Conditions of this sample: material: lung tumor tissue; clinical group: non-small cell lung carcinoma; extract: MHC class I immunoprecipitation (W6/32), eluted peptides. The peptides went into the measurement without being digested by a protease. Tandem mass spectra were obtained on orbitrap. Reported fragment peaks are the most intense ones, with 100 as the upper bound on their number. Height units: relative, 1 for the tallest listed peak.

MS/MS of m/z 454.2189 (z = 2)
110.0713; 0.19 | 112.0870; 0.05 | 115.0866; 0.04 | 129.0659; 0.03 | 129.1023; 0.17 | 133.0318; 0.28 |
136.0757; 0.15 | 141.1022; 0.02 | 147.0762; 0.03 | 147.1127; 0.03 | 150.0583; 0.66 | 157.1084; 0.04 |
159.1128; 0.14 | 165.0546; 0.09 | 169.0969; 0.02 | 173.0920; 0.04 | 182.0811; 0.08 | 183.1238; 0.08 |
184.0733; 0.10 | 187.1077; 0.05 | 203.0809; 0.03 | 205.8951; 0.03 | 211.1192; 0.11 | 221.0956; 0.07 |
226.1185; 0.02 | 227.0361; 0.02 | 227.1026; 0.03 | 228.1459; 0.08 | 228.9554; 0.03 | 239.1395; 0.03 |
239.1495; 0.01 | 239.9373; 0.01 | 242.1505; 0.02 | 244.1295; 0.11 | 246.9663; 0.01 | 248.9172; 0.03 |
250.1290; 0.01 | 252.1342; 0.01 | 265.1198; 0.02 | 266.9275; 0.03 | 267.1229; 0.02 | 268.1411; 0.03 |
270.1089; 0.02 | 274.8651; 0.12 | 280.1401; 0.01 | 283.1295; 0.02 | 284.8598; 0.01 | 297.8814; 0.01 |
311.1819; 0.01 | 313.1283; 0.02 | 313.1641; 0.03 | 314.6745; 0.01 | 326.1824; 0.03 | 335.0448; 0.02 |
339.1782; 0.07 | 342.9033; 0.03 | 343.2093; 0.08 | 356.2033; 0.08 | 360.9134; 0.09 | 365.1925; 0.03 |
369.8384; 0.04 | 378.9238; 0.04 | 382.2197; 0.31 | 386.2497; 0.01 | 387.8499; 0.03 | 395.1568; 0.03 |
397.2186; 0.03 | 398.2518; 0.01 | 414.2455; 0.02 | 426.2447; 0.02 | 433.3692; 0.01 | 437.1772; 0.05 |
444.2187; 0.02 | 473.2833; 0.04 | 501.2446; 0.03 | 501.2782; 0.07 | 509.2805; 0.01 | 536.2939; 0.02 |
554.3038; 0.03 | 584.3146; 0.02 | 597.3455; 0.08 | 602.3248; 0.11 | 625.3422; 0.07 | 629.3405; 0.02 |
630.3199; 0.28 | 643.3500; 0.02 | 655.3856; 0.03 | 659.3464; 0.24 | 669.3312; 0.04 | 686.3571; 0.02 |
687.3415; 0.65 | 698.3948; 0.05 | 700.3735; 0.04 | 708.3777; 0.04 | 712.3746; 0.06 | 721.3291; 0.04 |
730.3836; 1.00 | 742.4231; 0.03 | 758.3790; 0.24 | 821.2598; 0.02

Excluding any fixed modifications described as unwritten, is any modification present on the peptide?
No modification to report.

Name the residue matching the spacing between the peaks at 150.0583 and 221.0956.
The gap is 71.0373, which matches alanine (A), residue mass 71.0371.

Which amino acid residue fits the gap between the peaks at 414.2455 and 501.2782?
Taking the difference yields 87.0327, in agreement with serine (S), residue mass 87.0320.

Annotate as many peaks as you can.
y1 +M = 150.0583; y2 +A = 221.0956; y7 = 721.3291; b2 +SV = 187.1077; b3 +R = 343.2093; b4 +A = 414.2455; b5 +S = 501.2782; b6 +E = 630.3199; b7 +G = 687.3415; b8 +A = 758.3790; b2-H2O = 169.0969; b3-NH3 = 326.1824; b4-NH3 = 397.2186; b7-H2O = 669.3312; a2 = 159.1128; a4 = 386.2497; a5 = 473.2833; a6 = 602.3248; a7 = 659.3464; a8 = 730.3836; internal RASE = 444.2187; immonium R-NH3 = 112.0870

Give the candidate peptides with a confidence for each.
SVRASEGAM
Match probability: 99%

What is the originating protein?
Microtubule-associated serine/threonine-protein kinase 4 (MAST4, O15021), residues 1612 to 1620.

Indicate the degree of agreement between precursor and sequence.
That is an error of +0.4 ppm, since the calculated m/z is 454.2187.